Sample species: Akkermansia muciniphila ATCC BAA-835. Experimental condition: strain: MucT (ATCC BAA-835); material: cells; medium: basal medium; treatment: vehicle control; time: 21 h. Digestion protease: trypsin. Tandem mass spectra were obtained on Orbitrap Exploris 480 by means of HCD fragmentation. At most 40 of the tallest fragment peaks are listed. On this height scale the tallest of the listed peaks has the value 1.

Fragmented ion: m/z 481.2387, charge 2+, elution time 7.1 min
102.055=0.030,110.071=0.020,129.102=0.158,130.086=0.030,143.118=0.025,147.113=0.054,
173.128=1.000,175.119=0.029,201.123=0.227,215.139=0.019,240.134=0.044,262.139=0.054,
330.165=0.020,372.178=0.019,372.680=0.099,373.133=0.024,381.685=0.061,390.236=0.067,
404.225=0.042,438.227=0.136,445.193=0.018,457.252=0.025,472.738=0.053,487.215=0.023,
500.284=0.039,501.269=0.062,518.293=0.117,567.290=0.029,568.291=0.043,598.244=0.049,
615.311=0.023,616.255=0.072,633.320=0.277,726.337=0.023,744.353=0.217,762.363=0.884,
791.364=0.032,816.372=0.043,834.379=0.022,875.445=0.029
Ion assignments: 175.119 = y1 +R | 791.364 = y7 | 330.165 = y6-18^2 | 143.118 = a2 | 102.055 = immonium E
Top candidate: AVNNTTGER
Reliability: 90%
Modified residues: none | Molecular formula: C37H64N14O16 | Error: +0.4 ppm | Explained intensity: 3% | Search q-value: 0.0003 | Species: Akkermansia muciniphila | Observed mass: 960.463 Da